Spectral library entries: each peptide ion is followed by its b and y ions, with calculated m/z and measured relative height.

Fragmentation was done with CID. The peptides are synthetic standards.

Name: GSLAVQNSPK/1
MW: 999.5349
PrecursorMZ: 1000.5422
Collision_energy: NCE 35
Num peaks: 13
329.182 22 b4
331.198 25 y3
428.250 52 b5
445.241 65 y4
556.309 86 b6
573.299 97 y5
670.352 14 b7
672.367 100 y6
743.405 59 y7
757.384 80 b8
854.437 11 b9
856.489 33 y8
943.521 8 y9

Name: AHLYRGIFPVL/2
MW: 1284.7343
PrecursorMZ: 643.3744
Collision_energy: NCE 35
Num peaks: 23
209.103 7 b2
231.170 1 y2
322.187 8 b3
328.223 22 y3
401.253 1 y7++
406.232 1 b7++
475.292 20 y4
479.767 17 b8++
485.251 2 b4
528.293 50 b9++
539.326 1 y9++
577.827 100 b10++
588.376 1 y5
607.856 5 y10++
645.397 1 y6
698.373 1 b6
801.498 4 y7
811.457 31 b7
958.526 73 b8
964.561 14 y8
1077.646 22 y9
1154.647 2 b10
1214.704 1 y10

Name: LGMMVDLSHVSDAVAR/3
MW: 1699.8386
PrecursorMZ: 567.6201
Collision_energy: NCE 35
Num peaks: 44
171.113 2 b2
173.116 1 y3++
175.119 1 y1
208.634 1 y4++
246.156 1 y2
266.148 1 y5++
302.153 9 b3
309.664 1 y6++
345.224 2 y3
359.198 1 y7++
416.262 5 y4
427.728 9 y8++
433.194 6 b4
471.244 7 y9++
492.736 5 b9++
527.786 16 y10++
531.289 6 y5
532.262 12 b5
542.270 4 b10++
585.299 33 y11++
585.786 21 b11++
618.321 12 y6
634.833 60 y12++
643.299 5 b12++
647.289 3 b6
678.818 3 b13++
700.354 100 y13++
717.389 5 y7
728.352 2 b14++
760.373 2 b7
763.871 1 b15++
765.874 65 y14++
794.385 48 y15++
847.405 1 b8
854.448 1 y8
941.480 1 y9
984.464 2 b9
1054.564 1 y10
1083.533 1 b10
1169.591 1 y11
1170.565 1 b11
1285.592 1 b12
1356.629 1 b13
1399.700 1 y13

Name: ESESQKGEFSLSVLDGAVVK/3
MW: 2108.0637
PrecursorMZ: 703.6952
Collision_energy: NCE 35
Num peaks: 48
217.082 1 b2
237.158 1 y5++
246.181 12 y2
294.671 1 y6++
345.159 14 b6++
345.250 14 y3
346.124 6 b3
351.213 1 y7++
373.669 1 b7++
400.747 3 y8++
416.287 9 y4
433.157 1 b4
438.191 4 b8++
444.263 3 y9++
473.308 85 y5
500.806 9 y10++
511.725 5 b9++
544.322 3 y11++
555.241 24 b10++
561.215 7 b5
588.335 100 y6
611.783 18 b11++
617.856 11 y12++
655.299 50 b12++
682.377 12 y13++
689.310 12 b6
701.419 1 y7
746.332 4 b7
761.375 49 b14++
800.488 45 y8
818.889 59 b15++
838.965 4 y16++
847.399 14 b16++
875.374 13 b8
882.918 24 b17++
887.520 74 y9
932.452 28 b18++
990.518 3 y19++
1000.604 6 y10
1022.443 4 b9
1087.636 3 y11
1109.475 5 b10
1222.559 3 b11
1234.704 1 y12
1309.591 1 b12
1408.659 1 b13
1548.863 1 y15
1764.829 1 b17

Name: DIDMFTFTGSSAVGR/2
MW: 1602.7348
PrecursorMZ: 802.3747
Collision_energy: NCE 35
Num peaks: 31
229.118 1 b2
232.140 13 y2
317.169 5 y7++
331.209 18 y3
344.145 26 b3
402.246 22 y4
441.227 3 y9++
475.186 18 b4
489.278 36 y5
576.310 53 y6
622.254 42 b5
630.806 21 y12++
633.331 87 y7
688.319 24 y13++
723.302 43 b6
734.379 91 y8
744.861 31 y14++
870.370 35 b7
881.448 68 y9
971.418 46 b8
982.495 100 y10
1028.439 17 b9
1115.471 23 b10
1129.564 50 y11
1202.503 10 b11
1260.604 6 y12
1273.541 11 b12
1372.609 61 b13
1375.631 8 y13
1429.630 16 b14
1488.715 1 y14

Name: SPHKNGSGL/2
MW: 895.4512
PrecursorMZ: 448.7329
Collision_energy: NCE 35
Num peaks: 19
132.102 1 y1
185.092 1 b2
189.123 1 y2
276.155 1 y3
288.161 1 y6++
311.159 1 b6++
322.151 1 b3
333.177 1 y4
354.675 1 b7++
356.690 100 y7++
383.186 1 b8++
405.217 3 y8++
564.289 1 b5
575.315 2 y6
621.310 1 b6
708.342 1 b7
712.374 3 y7
765.364 1 b8
809.426 1 y8

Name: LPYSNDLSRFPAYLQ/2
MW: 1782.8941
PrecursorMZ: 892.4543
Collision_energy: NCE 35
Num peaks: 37
260.160 1 y2
374.207 2 b3
423.224 2 y3
447.745 1 y7++
461.239 2 b4
491.261 1 y8++
494.261 1 y4
523.767 1 b9++
547.803 1 y9++
575.282 5 b5
591.314 15 y5
597.301 1 b10++
645.828 3 b11++
662.338 1 y11++
681.346 13 b12++
690.309 11 b6
705.854 2 y12++
738.382 13 y6
762.878 100 b13++
787.386 2 y13++
803.393 3 b7
819.420 61 b14++
835.912 9 y14++
894.483 1 y7
981.515 9 y8
1046.526 20 b9
1094.599 8 y9
1193.595 50 b10
1209.626 3 y10
1290.648 2 b11
1323.669 4 y11
1361.685 13 b12
1410.701 6 y12
1524.748 12 b13
1573.765 3 y13
1637.832 2 b14
1670.817 1 y14

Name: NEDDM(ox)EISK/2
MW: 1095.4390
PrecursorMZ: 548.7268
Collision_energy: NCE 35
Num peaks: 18
234.145 12 y2
244.093 20 b2
312.157 1 y5++
347.229 4 y3
359.120 3 b3
369.671 1 y6++
427.184 1 y7++
474.147 4 b4
476.271 5 y4
491.705 6 y8++
621.182 2 b5
623.307 5 y5
738.334 15 y6
750.225 3 b6
853.361 100 y7
863.309 10 b7
950.341 3 b8
982.403 2 y8

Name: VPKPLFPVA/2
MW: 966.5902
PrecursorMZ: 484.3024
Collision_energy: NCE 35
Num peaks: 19
189.123 1 y2
197.128 10 b2
268.184 1 b5++
286.176 27 y3
325.223 5 b3
386.242 1 y7++
390.244 31 b7++
422.276 2 b4
433.245 5 y4
434.768 71 y8++
439.779 100 b8++
535.360 4 b5
546.329 1 y5
643.381 8 y6
682.429 38 b6
771.476 9 y7
779.481 7 b7
868.529 6 y8
878.550 1 b8